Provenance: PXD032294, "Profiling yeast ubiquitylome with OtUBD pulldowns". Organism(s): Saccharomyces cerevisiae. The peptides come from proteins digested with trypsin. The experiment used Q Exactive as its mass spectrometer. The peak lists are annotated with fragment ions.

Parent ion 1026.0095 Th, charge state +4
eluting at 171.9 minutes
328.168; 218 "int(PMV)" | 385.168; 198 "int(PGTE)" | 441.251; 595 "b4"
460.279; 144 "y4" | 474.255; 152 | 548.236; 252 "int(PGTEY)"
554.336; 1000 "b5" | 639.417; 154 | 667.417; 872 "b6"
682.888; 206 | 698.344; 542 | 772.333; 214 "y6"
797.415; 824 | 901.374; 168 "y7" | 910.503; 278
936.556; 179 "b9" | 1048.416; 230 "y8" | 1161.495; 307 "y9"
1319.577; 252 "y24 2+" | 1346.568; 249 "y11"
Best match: IPMVLIPATLSNNVPGTEYSLGSDTALNALM(ox)EYC(mmts)DVVK (0.90)
Modifications: oxidation on M31 and methylthio (MMTS) blocking on C34 | Theoretical neutral mass: 4099.9866 Da | Precursor error: +5.4 ppm | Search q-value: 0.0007 | Precursor neutral mass: 4100.009 Da | Stretches of unproven order: I1-V4, P7-T9, L10-V14, P15-L27, N28-A29, Y33-C34, D35-K38